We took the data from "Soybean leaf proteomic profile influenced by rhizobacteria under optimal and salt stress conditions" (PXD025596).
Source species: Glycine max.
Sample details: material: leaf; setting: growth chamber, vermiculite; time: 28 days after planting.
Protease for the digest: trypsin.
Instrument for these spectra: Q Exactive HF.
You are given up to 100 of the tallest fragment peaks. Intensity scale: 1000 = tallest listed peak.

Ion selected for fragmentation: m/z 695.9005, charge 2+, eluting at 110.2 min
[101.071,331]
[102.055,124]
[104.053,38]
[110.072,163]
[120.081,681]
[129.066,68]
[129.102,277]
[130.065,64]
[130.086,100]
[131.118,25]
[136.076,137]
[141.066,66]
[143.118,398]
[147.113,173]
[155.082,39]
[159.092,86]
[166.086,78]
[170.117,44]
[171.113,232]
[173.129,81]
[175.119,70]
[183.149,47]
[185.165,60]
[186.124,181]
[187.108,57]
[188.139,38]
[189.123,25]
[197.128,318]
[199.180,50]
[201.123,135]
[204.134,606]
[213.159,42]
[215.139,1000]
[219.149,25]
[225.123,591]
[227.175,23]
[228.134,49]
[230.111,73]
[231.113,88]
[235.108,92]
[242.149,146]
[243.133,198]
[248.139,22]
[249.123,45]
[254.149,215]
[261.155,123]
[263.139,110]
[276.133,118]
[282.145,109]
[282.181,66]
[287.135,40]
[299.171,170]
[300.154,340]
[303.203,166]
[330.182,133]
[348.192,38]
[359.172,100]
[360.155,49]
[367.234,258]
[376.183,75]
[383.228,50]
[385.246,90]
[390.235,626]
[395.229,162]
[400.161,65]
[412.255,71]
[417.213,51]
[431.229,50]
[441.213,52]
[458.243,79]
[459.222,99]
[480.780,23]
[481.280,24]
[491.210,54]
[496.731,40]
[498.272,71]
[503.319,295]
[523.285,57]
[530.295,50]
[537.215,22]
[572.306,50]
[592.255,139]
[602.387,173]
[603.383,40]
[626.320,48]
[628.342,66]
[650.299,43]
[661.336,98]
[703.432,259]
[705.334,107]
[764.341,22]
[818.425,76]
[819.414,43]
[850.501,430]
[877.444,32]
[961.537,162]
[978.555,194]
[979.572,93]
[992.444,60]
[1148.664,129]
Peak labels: y1 +K = 147.113 | y2 +G = 204.134 | y3 +V = 303.203 | y4 +S = 390.235 | y5 +I = 503.319 | y6 +V = 602.387 | y7 +T = 703.432 | y8 +F = 850.501 | y9 +Q = 978.555 | y11 +GL = 1148.664 | b2 +EL = 243.133 | b3 +G = 300.154 | y1-H2O = 129.102 | y1-NH3 = 130.086 | y2-H2O = 186.124 | y2-NH3 = 187.108 | y9-NH3 = 961.537 | y9-H2O++ = 480.780 | b2-H2O = 225.123 | b3-H2O = 282.145 | b4-H2O = 395.229 | b5-H2O = 523.285 | a1 = 102.055 | a2 = 215.139 | internal LG-CO = 143.118 | internal LG = 171.113 | internal TV-CO = 173.129 | internal VI-CO = 185.165 | internal TV = 201.123 | internal VI = 213.159 | internal FT-H2O = 231.113 | internal LQ = 242.149 | internal QF-CO = 248.139 | internal FT = 249.123 | internal QF = 276.133 | internal GLQ = 299.171 | internal FTV-H2O = 330.182 | internal FTV = 348.192 | internal LGLQ = 412.255 | imm. Q = 101.071 | imm. F = 120.081 | y9-H2O++ M+1 = 481.280
Assignment: ELGLQFTVISVGK (99%)
Chemical formula: C64H107N15O19
Monoisotopic mass: 1389.7868 Da
Precursor error: -0.2 ppm
Backbone bonds with an ion: 11 of 12
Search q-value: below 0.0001
Species: Glycine max
Order not shown by the fragments: E1-L2